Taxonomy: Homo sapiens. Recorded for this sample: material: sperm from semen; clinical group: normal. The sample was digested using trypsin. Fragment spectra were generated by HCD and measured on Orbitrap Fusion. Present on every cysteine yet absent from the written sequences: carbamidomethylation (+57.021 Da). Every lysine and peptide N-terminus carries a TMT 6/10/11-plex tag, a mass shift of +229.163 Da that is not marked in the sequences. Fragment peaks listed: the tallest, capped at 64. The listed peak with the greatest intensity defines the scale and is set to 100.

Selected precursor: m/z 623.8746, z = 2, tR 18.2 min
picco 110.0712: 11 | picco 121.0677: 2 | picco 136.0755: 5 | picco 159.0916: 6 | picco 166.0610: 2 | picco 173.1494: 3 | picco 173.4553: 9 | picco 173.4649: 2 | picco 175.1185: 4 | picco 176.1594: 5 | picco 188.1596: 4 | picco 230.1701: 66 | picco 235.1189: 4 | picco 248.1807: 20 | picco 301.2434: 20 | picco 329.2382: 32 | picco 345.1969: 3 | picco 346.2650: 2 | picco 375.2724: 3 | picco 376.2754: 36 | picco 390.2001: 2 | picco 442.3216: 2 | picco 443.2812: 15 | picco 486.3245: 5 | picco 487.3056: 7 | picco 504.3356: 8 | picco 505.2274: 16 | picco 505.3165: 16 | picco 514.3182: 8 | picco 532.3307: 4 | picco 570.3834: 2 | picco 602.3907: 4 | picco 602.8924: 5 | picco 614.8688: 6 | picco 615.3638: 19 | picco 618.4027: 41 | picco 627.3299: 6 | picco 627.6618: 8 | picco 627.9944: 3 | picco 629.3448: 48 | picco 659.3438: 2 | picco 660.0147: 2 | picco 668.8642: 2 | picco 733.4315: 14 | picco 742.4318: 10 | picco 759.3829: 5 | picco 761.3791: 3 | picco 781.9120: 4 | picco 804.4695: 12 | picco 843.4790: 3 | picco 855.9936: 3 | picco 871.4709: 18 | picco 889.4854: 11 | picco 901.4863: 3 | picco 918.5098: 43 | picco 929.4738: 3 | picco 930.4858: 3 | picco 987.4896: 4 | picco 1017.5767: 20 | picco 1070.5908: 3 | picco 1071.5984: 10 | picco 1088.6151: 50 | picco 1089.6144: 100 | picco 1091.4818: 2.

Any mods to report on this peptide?
The answer is no.

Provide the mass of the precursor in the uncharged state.
1245.735 Da, calculated as (m/z − 1.00728) × 2.

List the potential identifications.
#1 VNADIEK (confidence 0.99)

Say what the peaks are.
| m/z | ion |
|---|---|
| 230.1701 | cleaved tag |
| 629.3448 | b4 |
| 918.5098 | y6 |
| 618.4027 | y3 |
| 376.2754 | y1 |
| 329.2382 | b1 |
| 301.2434 | a1 |
| 615.3638 | precursor-NH3(2+) |
| 871.4709 | b6 |
| 505.3165 | y2 |
| 443.2812 | b2 |
| 733.4315 | y4 |
| 804.4695 | y5 |
| 742.4318 | b5 |
| 514.3182 | b3 |
| 487.3056 | y2-H2O |
| 614.8688 | precursor-H2O(2+) |
| 486.3245 | a3 |
| 901.4863 | y6-NH3 |
| 843.4790 | a6 |

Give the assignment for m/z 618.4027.
m/z 618.4027 is identified as y3, representing the last 3 residues (IEK), charge 1+.